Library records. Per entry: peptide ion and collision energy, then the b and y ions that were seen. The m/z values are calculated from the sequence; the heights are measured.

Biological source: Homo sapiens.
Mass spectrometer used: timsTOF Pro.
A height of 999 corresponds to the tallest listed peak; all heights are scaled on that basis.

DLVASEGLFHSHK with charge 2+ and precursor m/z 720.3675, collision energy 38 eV
229.118 : 706 b2
328.187 : 155 b3
371.204 : 270 y3
508.263 : 420 y4
768.415 : 292 y6
825.437 : 541 y7
954.479 : 999 y8
1041.511 : 640 y9

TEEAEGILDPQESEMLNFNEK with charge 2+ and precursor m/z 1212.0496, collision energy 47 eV
537.267 : 268 y4
560.220 : 749 b5
617.241 : 999 b6
651.310 : 814 y5
730.325 : 638 b7
764.394 : 814 y6
843.409 : 851 b8
895.434 : 823 y7
958.436 : 518 b9
1024.477 : 897 y8
1111.509 : 999 y9
1183.548 : 833 b11
1240.551 : 592 y10
1312.590 : 426 b12
1465.663 : 370 y12

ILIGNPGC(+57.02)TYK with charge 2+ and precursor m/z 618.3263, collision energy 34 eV
411.224 : 349 y3
511.324 : 913 b5
725.329 : 999 y6
839.372 : 270 y7
896.393 : 362 y8
1009.477 : 429 y9
1122.561 : 165 y10

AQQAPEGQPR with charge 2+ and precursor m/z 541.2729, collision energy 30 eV
328.162 : 856 b3
457.252 : 833 y4
683.347 : 999 y6
754.384 : 785 y7
882.443 : 809 y8
907.427 : 602 b9

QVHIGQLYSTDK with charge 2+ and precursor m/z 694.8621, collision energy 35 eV
228.134 : 999 b2
365.193 : 529 b3
450.219 : 712 y4
478.277 : 764 b4
535.299 : 359 b5
613.283 : 424 y5
663.357 : 751 b6
726.367 : 379 y6
776.441 : 307 b7
854.425 : 575 y7
911.447 : 522 y8
939.505 : 522 b8
1024.531 : 287 y9
1026.537 : 327 b9
1127.584 : 281 b10
1161.590 : 340 y10
1242.611 : 287 b11